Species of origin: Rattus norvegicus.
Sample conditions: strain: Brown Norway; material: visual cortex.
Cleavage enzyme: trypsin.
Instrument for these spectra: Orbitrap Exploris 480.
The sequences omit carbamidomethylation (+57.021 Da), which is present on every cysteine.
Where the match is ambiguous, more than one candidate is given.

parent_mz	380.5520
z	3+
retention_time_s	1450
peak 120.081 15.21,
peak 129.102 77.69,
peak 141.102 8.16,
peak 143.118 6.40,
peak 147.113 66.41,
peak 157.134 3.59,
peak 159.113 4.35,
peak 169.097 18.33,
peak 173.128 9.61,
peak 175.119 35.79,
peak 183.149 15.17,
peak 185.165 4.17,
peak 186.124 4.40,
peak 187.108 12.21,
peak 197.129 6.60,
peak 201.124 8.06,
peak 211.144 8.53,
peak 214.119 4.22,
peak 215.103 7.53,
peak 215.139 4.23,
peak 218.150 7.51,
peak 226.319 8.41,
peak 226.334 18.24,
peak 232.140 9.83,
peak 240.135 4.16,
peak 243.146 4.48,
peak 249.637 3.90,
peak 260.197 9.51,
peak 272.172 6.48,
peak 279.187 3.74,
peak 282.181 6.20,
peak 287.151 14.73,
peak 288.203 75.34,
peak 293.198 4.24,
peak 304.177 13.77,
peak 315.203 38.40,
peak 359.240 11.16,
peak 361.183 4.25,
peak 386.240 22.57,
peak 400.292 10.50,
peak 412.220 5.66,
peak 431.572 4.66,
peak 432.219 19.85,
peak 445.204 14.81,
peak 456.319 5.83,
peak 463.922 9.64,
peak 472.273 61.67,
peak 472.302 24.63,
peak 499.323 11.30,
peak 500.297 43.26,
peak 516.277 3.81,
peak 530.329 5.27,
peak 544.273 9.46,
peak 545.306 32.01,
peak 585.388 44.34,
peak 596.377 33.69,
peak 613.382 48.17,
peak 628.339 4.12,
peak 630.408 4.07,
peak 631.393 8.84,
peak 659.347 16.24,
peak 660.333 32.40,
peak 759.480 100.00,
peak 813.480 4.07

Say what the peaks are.
147.113 → y1 +K
218.150 → y2 +A
315.203 → y3 +P
386.240 → y4 +A
499.323 → y5 +L
596.377 → y6 +P
243.146 → b2 +NK
445.204 → b4 +DS
544.273 → b5 +V
129.102 → y1-H2O
201.124 → y2-NH3
516.277 → a5

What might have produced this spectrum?
1. NKDSVPLAPAK	99%

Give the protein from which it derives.
Microtubule-associated protein 6 (Map6, Q63560), residues 723 to 733.